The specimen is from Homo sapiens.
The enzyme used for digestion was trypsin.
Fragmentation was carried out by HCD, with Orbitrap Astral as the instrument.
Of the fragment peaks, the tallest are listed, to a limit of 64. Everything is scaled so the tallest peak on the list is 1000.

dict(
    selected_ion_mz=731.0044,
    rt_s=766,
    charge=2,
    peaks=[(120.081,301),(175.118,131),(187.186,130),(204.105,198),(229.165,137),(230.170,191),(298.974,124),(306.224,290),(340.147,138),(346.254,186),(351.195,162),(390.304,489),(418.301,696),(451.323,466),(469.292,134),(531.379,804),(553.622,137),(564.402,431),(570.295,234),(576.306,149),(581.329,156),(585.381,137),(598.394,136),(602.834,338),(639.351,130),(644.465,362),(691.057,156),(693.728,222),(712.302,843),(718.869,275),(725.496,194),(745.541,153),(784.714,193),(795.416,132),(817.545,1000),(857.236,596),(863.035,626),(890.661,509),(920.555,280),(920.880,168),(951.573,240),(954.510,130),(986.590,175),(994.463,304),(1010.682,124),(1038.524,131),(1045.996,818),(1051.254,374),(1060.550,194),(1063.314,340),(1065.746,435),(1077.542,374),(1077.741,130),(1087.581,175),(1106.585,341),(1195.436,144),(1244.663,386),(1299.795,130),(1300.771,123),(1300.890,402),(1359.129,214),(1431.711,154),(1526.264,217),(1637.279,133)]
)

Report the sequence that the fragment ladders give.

The neutral mass calculated from the precursor m/z 731.0044 and charge 2+ is 1459.994 Da.

y ions, from the C-terminus, starting at water plus a proton (19.018):
y1 451.323: +432.305 = K(+304.21)
y2 564.402: +113.079 = L/I
y 817.545: +253.143 = a gap (could be P + R, in either order)
Last y -> MH+ (whole peptide): 643.46 = a gap, left open

The b series is read from the N-terminus and starts from a proton (1.007):
b1 418.301: +417.294 = L/I with the terminal +304.21
b2 531.379: +113.078 = L/I
b3 644.465: +113.086 = L/I
b 1010.682: +366.217 = a gap, left open
From the final b ion to the full peptide (MH+, water subtracted): 432.31 = K(+304.21)

Putting the steps together: (tmtpro)-LLL<gap 253.143>LK(tmtpro). This is not a full sequence. L is written for L/I.

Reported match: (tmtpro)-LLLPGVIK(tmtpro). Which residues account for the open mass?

PGV accounts for the 253.143 gap (calc. 253.143).
The peptide's calculated mass is 1459.999 Da.

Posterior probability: 0.95
Assigned peaks: 451.323 y1, 564.402 y2, 817.545 y5, 418.301 b1, 531.379 b2, 644.465 b3, 1010.682 b7, 390.304 a1